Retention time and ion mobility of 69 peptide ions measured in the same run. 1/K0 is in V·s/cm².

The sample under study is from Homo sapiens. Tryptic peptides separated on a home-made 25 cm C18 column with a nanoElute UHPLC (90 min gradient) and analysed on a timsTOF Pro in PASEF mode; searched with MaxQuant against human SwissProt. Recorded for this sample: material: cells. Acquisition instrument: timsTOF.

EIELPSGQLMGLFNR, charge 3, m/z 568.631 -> 1/K0 0.897, RT 81.1 min
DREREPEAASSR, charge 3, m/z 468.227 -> 1/K0 0.806, RT 6.8 min
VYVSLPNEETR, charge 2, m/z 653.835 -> 1/K0 0.976, RT 35.6 min
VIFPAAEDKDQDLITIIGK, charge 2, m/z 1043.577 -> 1/K0 1.267, RT 68.3 min
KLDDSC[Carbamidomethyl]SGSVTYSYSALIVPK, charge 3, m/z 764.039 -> 1/K0 1.038, RT 54.0 min
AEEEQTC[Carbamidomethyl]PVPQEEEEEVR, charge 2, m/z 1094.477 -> 1/K0 1.174, RT 24.2 min
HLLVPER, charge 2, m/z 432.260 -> 1/K0 0.830, RT 16.5 min
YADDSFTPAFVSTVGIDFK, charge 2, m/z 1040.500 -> 1/K0 1.215, RT 80.6 min
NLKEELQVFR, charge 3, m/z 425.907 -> 1/K0 0.794, RT 42.0 min
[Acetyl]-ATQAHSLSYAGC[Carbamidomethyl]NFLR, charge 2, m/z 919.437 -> 1/K0 1.147, RT 51.6 min
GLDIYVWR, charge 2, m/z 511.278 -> 1/K0 0.880, RT 61.9 min
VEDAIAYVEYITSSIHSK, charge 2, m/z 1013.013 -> 1/K0 1.313, RT 81.0 min
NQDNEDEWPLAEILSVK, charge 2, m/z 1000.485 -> 1/K0 1.171, RT 85.9 min
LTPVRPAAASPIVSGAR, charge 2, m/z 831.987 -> 1/K0 1.095, RT 30.6 min
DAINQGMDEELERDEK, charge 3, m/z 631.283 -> 1/K0 0.892, RT 30.3 min
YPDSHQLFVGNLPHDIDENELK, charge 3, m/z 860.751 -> 1/K0 0.982, RT 55.2 min
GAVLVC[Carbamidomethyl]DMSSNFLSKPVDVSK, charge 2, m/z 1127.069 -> 1/K0 1.309, RT 60.1 min
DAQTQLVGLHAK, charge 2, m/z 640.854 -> 1/K0 0.988, RT 23.9 min
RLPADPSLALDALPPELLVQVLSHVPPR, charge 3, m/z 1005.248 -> 1/K0 1.236, RT 89.8 min
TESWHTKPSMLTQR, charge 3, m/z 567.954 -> 1/K0 0.853, RT 19.9 min
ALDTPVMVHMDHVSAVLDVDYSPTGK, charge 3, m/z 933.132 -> 1/K0 1.087, RT 65.4 min
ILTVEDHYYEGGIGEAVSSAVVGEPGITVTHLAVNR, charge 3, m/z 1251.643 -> 1/K0 1.184, RT 73.1 min
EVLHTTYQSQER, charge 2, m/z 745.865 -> 1/K0 1.018, RT 11.4 min
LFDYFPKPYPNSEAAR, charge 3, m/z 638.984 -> 1/K0 0.845, RT 52.9 min
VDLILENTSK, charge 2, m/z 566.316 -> 1/K0 0.900, RT 39.1 min
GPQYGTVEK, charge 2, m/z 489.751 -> 1/K0 0.837, RT 9.7 min
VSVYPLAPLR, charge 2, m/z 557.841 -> 1/K0 0.884, RT 54.4 min
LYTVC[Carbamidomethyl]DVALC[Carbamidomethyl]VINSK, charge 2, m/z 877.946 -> 1/K0 1.128, RT 74.1 min
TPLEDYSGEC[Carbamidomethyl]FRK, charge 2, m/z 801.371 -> 1/K0 1.067, RT 28.5 min
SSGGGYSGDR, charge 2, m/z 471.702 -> 1/K0 0.809, RT 6.9 min
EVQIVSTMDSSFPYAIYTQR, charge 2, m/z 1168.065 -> 1/K0 1.283, RT 75.0 min
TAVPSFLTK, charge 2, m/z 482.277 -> 1/K0 0.812, RT 43.1 min
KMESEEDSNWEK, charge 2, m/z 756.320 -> 1/K0 1.002, RT 10.7 min
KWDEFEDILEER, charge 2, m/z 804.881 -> 1/K0 1.068, RT 62.7 min
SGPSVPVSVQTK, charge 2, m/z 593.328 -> 1/K0 0.897, RT 25.2 min
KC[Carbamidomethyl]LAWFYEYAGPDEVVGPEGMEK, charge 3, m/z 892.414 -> 1/K0 0.989, RT 67.7 min
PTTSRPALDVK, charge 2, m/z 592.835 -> 1/K0 0.955, RT 13.1 min
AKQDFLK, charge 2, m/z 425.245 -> 1/K0 0.797, RT 10.9 min
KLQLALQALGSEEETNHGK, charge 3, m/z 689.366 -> 1/K0 0.977, RT 40.1 min
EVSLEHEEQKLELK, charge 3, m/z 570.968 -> 1/K0 0.850, RT 31.2 min
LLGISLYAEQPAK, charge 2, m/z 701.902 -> 1/K0 1.029, RT 59.5 min
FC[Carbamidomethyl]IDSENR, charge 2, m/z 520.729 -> 1/K0 0.852, RT 20.2 min
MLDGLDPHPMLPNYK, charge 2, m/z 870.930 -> 1/K0 1.115, RT 53.9 min
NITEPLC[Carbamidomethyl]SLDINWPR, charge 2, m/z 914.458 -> 1/K0 1.129, RT 76.2 min
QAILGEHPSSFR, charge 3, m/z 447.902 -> 1/K0 0.825, RT 25.0 min
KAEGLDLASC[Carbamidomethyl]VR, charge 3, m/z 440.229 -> 1/K0 0.771, RT 28.4 min
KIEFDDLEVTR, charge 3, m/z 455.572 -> 1/K0 0.792, RT 42.5 min
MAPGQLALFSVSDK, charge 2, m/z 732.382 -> 1/K0 1.040, RT 62.8 min
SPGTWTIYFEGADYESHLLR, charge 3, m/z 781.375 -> 1/K0 1.033, RT 75.0 min
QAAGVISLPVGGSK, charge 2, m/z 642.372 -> 1/K0 0.952, RT 44.6 min
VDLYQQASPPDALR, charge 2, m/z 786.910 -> 1/K0 1.054, RT 42.5 min
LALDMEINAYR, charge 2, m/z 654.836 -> 1/K0 0.965, RT 56.5 min
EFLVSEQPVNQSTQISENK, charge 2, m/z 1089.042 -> 1/K0 1.219, RT 42.5 min
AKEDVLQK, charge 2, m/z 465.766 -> 1/K0 0.800, RT 39.5 min
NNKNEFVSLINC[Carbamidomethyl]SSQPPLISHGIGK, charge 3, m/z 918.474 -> 1/K0 0.972, RT 57.6 min
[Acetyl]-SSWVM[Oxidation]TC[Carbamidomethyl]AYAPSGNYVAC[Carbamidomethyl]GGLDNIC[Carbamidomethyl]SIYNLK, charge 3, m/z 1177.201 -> 1/K0 1.125, RT 68.2 min
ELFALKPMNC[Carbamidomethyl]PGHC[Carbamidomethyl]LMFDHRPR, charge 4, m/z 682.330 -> 1/K0 0.932, RT 46.7 min
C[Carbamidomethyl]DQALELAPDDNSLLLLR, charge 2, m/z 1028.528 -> 1/K0 1.212, RT 77.1 min
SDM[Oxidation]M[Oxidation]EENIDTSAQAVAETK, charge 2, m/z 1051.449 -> 1/K0 1.206, RT 27.9 min
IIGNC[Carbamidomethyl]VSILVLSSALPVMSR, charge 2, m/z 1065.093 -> 1/K0 1.239, RT 88.3 min
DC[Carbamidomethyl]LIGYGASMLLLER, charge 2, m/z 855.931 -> 1/K0 1.102, RT 82.6 min
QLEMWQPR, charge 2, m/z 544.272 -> 1/K0 0.890, RT 40.1 min
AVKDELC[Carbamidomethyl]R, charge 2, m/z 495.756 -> 1/K0 0.850, RT 8.7 min
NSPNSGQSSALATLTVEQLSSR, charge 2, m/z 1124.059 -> 1/K0 1.258, RT 58.2 min
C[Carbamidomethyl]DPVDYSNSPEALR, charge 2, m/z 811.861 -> 1/K0 1.059, RT 32.1 min
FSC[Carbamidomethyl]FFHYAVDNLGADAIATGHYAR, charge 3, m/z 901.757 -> 1/K0 1.165, RT 65.9 min
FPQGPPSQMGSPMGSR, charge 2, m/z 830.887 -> 1/K0 1.054, RT 36.7 min
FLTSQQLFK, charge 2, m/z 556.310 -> 1/K0 0.888, RT 48.6 min
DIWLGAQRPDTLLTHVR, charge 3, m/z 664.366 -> 1/K0 0.943, RT 57.9 min